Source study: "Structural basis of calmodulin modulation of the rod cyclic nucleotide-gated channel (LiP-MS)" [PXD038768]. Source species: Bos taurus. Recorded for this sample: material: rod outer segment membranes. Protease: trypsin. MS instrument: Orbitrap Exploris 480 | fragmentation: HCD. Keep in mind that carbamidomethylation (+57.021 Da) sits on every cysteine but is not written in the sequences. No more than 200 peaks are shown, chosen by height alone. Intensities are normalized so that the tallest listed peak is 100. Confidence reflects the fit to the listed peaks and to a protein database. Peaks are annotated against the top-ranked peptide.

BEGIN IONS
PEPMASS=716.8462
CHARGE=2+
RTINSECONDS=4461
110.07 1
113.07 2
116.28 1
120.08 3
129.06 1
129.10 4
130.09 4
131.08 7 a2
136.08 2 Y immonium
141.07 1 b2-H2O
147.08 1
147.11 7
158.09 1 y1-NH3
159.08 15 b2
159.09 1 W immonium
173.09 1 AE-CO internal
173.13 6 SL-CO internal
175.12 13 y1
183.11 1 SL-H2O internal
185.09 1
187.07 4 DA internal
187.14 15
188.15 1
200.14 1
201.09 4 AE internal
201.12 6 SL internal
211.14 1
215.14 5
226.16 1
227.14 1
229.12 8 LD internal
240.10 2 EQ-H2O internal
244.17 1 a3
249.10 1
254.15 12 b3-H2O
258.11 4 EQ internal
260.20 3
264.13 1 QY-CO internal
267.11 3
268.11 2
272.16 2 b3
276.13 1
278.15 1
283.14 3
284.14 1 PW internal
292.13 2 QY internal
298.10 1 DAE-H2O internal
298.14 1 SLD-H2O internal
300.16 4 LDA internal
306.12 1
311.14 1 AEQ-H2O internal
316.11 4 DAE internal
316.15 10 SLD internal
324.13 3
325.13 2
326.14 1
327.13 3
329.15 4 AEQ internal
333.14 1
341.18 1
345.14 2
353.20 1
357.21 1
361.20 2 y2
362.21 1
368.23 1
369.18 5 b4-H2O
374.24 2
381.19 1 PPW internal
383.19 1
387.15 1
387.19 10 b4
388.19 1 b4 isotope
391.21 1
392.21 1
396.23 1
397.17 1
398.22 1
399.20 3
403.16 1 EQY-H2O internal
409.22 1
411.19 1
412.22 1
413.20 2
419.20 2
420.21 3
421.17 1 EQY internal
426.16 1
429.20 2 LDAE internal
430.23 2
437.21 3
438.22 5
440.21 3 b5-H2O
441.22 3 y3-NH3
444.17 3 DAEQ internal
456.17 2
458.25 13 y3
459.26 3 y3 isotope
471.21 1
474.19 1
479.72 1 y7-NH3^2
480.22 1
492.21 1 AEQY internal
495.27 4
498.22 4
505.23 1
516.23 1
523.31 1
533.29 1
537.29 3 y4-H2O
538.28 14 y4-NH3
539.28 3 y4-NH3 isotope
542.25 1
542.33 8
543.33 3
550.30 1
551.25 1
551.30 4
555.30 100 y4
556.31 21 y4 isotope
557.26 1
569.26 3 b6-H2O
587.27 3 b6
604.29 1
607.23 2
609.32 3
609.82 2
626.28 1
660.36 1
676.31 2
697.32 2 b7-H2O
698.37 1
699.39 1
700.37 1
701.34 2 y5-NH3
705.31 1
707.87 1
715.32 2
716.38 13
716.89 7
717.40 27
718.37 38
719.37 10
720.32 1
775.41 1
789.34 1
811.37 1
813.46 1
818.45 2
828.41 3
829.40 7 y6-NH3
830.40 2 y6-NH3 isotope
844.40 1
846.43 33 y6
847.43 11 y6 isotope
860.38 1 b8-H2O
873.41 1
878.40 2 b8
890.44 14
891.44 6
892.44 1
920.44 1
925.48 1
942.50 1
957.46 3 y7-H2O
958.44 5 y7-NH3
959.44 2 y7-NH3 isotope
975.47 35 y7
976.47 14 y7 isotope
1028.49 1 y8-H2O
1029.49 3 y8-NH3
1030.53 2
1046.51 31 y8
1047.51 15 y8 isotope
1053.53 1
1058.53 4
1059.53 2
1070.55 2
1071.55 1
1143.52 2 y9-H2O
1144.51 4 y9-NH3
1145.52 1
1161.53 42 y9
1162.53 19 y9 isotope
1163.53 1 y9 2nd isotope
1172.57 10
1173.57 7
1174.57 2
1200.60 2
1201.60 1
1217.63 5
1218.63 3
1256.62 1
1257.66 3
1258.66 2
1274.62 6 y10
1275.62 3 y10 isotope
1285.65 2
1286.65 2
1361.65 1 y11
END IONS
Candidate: ASLDAEQYPPWR
Estimated confidence: very high
Next best: none
Chemical formula: C65H93N17O20
Explained intensity: 62%
Cleavages seen: 10 of 11
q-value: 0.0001
Protein match: Rod outer segment membrane protein 1 (ROM1, P52205)
Position in protein: 86-97
Taxon: Bos taurus
Neutral mass: 1431.678 Da